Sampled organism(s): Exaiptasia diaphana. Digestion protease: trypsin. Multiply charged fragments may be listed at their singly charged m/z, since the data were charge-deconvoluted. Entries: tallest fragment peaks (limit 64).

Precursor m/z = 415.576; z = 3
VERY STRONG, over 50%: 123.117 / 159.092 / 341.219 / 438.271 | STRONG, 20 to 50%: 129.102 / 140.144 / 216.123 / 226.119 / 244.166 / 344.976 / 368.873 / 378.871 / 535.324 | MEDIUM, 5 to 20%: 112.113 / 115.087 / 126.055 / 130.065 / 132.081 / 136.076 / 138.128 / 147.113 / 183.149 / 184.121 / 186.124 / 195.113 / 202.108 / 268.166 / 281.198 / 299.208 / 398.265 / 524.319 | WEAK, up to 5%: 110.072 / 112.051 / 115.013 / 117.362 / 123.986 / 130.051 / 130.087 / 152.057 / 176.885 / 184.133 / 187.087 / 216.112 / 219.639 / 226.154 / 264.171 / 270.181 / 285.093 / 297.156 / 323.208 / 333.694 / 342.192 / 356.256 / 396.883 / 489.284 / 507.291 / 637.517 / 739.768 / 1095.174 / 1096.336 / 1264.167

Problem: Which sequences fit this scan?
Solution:
1. GKLPQWPPPPK [99%]

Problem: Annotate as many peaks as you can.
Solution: immonium W = 159.09 | y(3) = 341.22 | y(4) = 438.27 | y(2) = 244.17 | y(1)-18 = 129.10 | y(5) = 535.32 | int(PQ) = 226.12 | b(2) = 186.12 | int(PP) = 195.11 | b(3) = 299.21 | b(3)-18 = 281.20 | y(1) = 147.11 | y(5)^2+ = 268.17 | b(5) = 524.32 | y(4)^2+ = 219.64 | y(3)-18 = 323.21 | y(1)-17 = 130.09 | b(5)-17 = 507.29 | y(2)-18 = 226.15